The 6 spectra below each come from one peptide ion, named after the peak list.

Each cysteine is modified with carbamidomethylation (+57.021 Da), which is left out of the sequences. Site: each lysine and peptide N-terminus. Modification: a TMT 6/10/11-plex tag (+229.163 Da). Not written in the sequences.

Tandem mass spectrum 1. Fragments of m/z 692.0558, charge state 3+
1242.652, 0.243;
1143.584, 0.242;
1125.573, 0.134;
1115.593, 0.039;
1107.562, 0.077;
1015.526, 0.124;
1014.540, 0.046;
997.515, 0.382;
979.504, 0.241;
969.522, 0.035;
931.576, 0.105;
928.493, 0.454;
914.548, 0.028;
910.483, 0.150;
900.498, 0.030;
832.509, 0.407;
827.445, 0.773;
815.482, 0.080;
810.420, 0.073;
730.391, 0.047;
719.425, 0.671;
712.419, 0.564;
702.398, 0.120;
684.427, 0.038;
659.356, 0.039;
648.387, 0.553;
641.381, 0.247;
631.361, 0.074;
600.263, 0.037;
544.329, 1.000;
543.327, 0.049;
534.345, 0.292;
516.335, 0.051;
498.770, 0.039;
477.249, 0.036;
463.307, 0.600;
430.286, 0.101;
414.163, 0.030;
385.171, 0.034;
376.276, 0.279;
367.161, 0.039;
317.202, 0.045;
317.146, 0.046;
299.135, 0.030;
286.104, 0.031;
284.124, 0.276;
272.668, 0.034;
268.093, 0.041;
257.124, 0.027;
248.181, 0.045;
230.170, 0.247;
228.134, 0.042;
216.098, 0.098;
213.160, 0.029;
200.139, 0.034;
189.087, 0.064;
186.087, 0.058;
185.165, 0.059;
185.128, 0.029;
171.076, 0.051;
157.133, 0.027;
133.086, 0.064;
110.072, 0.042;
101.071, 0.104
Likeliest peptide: SINPADTSQVIANASK
P(correct): 99%
Not ruled out: n/a
Precursor mass error: -0.8 ppm
Share of listed intensity explained: 91%
Backbone bonds with an ion: 15 of 15
Organism: Staphylococcus aureus
Observed mass: 2073.146 Da
Assigned peaks:
376.276: y1
463.307: y2
534.345: y3
648.387: y4
719.425: y5
832.509: y6
931.576: y7
317.202: b1
430.286: b2
544.329: b3
641.381: b4
712.419: b5
827.445: b6
928.493: b7
1015.526: b8
1143.584: b9
1242.652: b10
631.361: y4-NH3
702.398: y5-NH3
815.482: y6-NH3
914.548: y7-NH3
810.420: b6-NH3
910.483: b7-H2O
997.515: b8-H2O
1125.573: b9-H2O
516.335: a3
684.427: a5
900.498: a7
1115.593: a9
157.133: internal IA-CO
171.076: internal TS-H2O
185.128: internal IA
185.165: internal VI-CO
186.087: internal AN
189.087: internal TS
200.139: internal IN-CO
213.160: internal VI
216.098: internal SQ
228.134: internal IN
257.124: internal ANA
284.124: internal PAD
299.135: internal TSQ-H2O
317.146: internal TSQ
385.171: internal PADT
600.263: internal PADTSQ
101.071: imm(Q)
230.170: whole tag

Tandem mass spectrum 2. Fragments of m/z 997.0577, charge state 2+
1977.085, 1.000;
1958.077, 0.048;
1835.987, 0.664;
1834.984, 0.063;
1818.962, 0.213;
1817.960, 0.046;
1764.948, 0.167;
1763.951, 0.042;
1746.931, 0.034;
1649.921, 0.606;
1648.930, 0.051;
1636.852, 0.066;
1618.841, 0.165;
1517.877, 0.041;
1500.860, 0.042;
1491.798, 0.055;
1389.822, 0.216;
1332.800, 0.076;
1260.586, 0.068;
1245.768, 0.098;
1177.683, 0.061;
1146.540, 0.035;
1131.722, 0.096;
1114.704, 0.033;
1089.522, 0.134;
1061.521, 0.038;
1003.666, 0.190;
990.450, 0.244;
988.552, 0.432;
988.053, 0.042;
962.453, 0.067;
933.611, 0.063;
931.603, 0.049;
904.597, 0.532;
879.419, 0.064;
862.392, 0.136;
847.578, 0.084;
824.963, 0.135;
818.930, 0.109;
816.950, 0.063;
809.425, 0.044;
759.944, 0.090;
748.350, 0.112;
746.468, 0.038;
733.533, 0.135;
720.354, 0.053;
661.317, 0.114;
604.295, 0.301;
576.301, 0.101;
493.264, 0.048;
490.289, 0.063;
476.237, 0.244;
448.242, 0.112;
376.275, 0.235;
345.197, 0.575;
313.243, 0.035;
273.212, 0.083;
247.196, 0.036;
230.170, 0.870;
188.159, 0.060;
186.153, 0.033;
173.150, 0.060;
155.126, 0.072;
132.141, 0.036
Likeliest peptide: DMQGSNQVGNKK
P(correct): 99%
Not ruled out: n/a
Precursor mass error: -1.1 ppm
Share of listed intensity explained: 57%
Backbone bonds with an ion: 11 of 11
Organism: Staphylococcus aureus
Observed mass: 1992.101 Da
Assigned peaks:
376.275: y1
733.533: y2
847.578: y3
904.597: y4
1003.666: y5
1131.722: y6
1245.768: y7
1332.800: y8
1389.822: y9
1517.877: y10
1648.930: y11
824.963: y11^2
345.197: b1
476.237: b2
604.295: b3
661.317: b4
748.350: b5
862.392: b6
990.450: b7
1089.522: b8
1146.540: b9
1260.586: b10
809.425: b11^2
1114.704: y6-NH3
1500.860: y10-NH3
448.242: a2
576.301: a3
720.354: a5
962.453: a7
1061.521: a8
988.053: prec-H2O^2
988.552: prec-NH3^2
230.170: whole tag

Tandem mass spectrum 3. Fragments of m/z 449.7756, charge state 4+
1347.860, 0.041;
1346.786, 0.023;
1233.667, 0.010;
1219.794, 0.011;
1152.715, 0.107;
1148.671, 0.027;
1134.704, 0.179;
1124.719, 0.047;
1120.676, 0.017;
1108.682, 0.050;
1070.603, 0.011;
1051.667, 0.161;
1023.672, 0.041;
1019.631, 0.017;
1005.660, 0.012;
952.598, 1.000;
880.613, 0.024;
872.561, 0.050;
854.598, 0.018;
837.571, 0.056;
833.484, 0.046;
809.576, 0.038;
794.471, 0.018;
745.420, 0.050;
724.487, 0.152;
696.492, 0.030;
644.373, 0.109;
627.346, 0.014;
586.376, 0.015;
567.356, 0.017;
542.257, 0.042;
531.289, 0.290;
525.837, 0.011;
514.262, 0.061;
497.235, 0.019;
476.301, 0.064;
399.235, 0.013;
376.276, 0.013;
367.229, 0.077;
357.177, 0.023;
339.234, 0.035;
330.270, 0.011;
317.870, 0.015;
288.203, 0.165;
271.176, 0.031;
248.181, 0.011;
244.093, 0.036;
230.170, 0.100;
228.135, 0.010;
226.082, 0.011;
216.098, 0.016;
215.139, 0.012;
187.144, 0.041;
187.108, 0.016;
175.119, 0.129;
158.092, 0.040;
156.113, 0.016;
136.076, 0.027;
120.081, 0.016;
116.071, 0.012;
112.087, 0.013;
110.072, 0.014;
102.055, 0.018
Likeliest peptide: HKLDVTINELR
P(correct): 99%
Not ruled out: n/a
Precursor mass error: +0.6 ppm
Share of listed intensity explained: 83%
Backbone bonds with an ion: 9 of 10
Organism: Staphylococcus aureus
Observed mass: 1795.073 Da
Assigned peaks:
175.119: y1
288.203: y2
531.289: y4
644.373: y5
745.420: y6
367.229: b1
724.487: b2
837.571: b3
952.598: b4
1051.667: b5
1152.715: b6
158.092: y1-NH3
271.176: y2-NH3
399.235: y3-H2O
514.262: y4-NH3
627.346: y5-NH3
1134.704: b6-H2O
339.234: a1
696.492: a2
809.576: a3
1023.672: a5
1124.719: a6
187.144: internal TI-CO
215.139: internal TI
216.098: internal NE-CO
226.082: internal NE-H2O
228.135: internal IN
244.093: internal NE
357.177: internal INE
586.376: internal KLD
102.055: imm(E)
110.072: imm(H)
112.087: imm(R-NH3)
230.170: whole tag

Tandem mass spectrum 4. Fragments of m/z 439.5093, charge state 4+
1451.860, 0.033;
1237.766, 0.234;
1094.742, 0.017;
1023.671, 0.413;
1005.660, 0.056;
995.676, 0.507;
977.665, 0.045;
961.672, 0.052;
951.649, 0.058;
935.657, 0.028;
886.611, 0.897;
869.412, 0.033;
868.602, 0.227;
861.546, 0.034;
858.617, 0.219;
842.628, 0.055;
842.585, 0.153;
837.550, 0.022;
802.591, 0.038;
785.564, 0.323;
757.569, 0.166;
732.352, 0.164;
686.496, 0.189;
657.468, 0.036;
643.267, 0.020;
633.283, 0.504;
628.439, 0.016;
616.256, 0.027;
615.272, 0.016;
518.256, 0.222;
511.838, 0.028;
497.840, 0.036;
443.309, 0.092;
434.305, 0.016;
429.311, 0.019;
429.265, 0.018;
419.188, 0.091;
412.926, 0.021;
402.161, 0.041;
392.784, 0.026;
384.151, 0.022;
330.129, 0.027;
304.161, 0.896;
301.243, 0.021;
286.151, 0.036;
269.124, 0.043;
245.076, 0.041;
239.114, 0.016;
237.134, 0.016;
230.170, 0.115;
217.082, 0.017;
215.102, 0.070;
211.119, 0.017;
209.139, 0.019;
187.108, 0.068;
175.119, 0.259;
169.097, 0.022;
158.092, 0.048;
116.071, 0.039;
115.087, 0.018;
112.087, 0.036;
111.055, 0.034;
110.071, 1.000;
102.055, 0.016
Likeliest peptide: VKVTHVDVDER
P(correct): 99%
Not ruled out: n/a
Precursor mass error: -0.6 ppm
Share of listed intensity explained: 88%
Backbone bonds with an ion: 9 of 10
Observed mass: 1754.008 Da
Assigned peaks:
175.119: y1
304.161: y2
419.188: y3
518.256: y4
633.283: y5
732.352: y6
869.412: y7
686.496: b2
785.564: b3
886.611: b4
1023.671: b5
1237.766: b7
1451.860: b9
158.092: y1-NH3
286.151: y2-H2O
402.161: y3-NH3
615.272: y5-H2O
616.256: y5-NH3
868.602: b4-H2O
1005.660: b5-H2O
301.243: a1
757.569: a3
858.617: a4
995.676: a5
187.108: internal VD-CO
209.139: internal HV-CO
211.119: internal TH-CO
215.102: internal VD
217.082: internal DE-CO
237.134: internal HV
239.114: internal TH
245.076: internal DE
330.129: internal DVD
102.055: imm(E)
110.071: imm(H)
112.087: imm(R-NH3)
230.170: whole tag

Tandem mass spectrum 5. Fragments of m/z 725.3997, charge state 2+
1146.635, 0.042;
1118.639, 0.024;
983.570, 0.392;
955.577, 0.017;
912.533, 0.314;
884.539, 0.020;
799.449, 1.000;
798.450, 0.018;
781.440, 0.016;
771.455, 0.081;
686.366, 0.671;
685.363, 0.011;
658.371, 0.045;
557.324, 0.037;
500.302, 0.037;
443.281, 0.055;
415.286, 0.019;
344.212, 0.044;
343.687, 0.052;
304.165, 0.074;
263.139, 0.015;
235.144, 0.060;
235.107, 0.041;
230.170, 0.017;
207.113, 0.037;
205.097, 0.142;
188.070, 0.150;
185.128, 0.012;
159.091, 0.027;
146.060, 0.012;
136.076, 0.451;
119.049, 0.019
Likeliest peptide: NVGGEIIAYVW
P(correct): 99%
Not ruled out: n/a
Precursor mass error: -1.2 ppm
Share of listed intensity explained: 93%
Backbone bonds with an ion: 10 of 10
Organism: Staphylococcus aureus
Observed mass: 1448.785 Da
Assigned peaks:
205.097: y1
304.165: y2
344.212: b1
443.281: b2
500.302: b3
557.324: b4
686.366: b5
799.449: b6
912.533: b7
983.570: b8
1146.635: b9
781.440: b6-H2O
415.286: a2
658.371: a5
771.455: a6
884.539: a7
955.577: a8
1118.639: a9
185.128: internal IA
207.113: internal AY-CO
235.107: internal AY
235.144: internal YV-CO
263.139: internal YV
136.076: imm(Y)
159.091: imm(W)
230.170: whole tag

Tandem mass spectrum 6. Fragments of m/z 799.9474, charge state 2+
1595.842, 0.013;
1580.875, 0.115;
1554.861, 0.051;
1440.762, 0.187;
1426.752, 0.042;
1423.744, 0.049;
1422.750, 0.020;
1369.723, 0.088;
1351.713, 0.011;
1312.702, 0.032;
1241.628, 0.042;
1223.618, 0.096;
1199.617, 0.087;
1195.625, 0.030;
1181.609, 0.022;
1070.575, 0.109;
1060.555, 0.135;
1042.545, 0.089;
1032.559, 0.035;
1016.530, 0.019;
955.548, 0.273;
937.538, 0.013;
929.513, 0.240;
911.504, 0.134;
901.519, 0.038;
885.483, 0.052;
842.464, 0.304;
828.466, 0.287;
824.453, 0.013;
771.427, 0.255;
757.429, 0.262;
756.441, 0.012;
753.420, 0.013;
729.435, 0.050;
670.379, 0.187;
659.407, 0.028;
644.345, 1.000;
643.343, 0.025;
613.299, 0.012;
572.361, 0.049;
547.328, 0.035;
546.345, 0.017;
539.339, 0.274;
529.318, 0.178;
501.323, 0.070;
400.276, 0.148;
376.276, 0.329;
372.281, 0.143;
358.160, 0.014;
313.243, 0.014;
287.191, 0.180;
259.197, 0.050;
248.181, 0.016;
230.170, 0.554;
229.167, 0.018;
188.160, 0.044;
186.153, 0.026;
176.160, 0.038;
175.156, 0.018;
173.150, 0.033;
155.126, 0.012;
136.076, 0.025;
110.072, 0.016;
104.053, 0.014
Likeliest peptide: GLEDIATMYK
P(correct): 99%
Not ruled out: n/a
Precursor mass error: +0.7 ppm
Share of listed intensity explained: 84%
Backbone bonds with an ion: 9 of 9
Organism: Staphylococcus aureus
Observed mass: 1597.880 Da
Assigned peaks:
376.276: y1
539.339: y2
670.379: y3
771.427: y4
842.464: y5
955.548: y6
1070.575: y7
1199.617: y8
1312.702: y9
287.191: b1
400.276: b2
529.318: b3
644.345: b4
757.429: b5
828.466: b6
929.513: b7
1060.555: b8
1223.618: b9
753.420: y4-H2O
824.453: y5-H2O
937.538: y6-H2O
1181.609: y8-H2O
911.504: b7-H2O
1042.545: b8-H2O
259.197: a1
372.281: a2
501.323: a3
729.435: a5
901.519: a7
1032.559: a8
1195.625: a9
358.160: internal LED
104.053: imm(M)
136.076: imm(Y)
230.170: whole tag

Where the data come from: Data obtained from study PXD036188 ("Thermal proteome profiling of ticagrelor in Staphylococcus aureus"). Sample origin: Staphylococcus aureus. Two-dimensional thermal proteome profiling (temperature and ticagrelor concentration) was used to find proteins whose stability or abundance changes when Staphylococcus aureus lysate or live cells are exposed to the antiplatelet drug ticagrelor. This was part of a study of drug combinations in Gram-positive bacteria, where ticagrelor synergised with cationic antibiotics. The protein sample was treated with trypsin for digestion. Run on Q Exactive.